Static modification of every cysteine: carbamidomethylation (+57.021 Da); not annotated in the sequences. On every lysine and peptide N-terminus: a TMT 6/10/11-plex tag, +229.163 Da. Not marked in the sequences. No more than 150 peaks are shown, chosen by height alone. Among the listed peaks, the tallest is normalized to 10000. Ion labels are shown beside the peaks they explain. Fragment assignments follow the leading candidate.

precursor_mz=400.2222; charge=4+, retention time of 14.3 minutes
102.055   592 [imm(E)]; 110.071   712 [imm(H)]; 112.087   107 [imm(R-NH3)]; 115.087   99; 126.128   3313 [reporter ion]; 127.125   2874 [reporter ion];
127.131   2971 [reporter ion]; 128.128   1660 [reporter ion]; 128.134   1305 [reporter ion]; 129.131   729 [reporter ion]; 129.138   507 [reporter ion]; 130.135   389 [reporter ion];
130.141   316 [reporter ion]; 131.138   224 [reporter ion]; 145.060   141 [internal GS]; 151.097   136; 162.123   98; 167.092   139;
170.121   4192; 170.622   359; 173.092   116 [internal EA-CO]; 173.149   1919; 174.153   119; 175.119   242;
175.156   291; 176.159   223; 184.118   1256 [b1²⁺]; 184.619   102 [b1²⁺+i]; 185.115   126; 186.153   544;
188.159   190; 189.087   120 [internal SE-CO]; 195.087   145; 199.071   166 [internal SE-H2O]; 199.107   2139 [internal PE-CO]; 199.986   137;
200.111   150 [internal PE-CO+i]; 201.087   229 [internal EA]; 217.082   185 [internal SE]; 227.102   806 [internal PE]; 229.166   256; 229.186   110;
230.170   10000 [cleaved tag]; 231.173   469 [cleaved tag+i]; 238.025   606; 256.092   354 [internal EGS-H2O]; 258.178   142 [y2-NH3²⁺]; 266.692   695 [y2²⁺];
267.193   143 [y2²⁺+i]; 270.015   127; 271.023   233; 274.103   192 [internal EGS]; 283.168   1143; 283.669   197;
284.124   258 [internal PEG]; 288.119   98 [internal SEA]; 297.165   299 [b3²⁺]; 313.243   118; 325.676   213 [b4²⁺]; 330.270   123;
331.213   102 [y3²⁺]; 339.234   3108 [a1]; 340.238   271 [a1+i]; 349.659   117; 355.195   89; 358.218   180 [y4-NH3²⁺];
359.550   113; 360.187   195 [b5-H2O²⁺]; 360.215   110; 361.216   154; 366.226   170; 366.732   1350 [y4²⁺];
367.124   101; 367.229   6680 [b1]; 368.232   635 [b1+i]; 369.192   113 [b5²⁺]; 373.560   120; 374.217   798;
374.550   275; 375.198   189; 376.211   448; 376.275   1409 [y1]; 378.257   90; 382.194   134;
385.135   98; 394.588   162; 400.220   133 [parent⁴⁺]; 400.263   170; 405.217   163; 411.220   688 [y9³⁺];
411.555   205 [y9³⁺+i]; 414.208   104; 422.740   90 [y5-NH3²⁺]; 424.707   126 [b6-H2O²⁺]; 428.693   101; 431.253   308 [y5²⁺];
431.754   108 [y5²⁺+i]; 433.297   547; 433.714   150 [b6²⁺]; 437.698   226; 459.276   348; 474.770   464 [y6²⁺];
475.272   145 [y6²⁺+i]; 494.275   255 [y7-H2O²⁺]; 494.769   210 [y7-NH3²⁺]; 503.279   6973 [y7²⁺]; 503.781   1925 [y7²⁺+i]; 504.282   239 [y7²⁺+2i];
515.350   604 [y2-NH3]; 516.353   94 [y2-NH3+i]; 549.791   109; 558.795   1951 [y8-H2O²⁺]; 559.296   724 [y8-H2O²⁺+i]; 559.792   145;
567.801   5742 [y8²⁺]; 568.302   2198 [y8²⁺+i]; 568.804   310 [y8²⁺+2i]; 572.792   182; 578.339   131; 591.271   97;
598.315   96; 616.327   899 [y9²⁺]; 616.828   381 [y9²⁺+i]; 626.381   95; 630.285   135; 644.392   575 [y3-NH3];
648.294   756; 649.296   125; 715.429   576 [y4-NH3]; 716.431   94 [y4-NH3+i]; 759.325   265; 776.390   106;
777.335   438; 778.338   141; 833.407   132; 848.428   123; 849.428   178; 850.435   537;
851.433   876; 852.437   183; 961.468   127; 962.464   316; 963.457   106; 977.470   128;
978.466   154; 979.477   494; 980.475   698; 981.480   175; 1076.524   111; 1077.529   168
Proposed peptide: HPEGSEAERK, probability 0.99
Mods: only the fixed ones; Chemical formula: C62[13C]8H114N18[15N]2O22; Mass error: -1.8 ppm; Explained intensity: 76%; Backbone bonds with an ion: 9 of 9; Order not fixed by the main ion series: none

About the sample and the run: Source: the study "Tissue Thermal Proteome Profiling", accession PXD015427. The material is from Rattus norvegicus. Thermal proteome profiling is applied to tissues from animals dosed with the histone deacetylase inhibitor panobinostat, and to whole blood, to map proteome-wide thermal stability and organ-specific target and off-target engagement. Samples heated across a temperature range are multiplexed with TMT10 labels, so each run holds several temperature points. Peptides were generated by digestion with trypsin. Fragmentation by HCD; spectra measured on Q Exactive.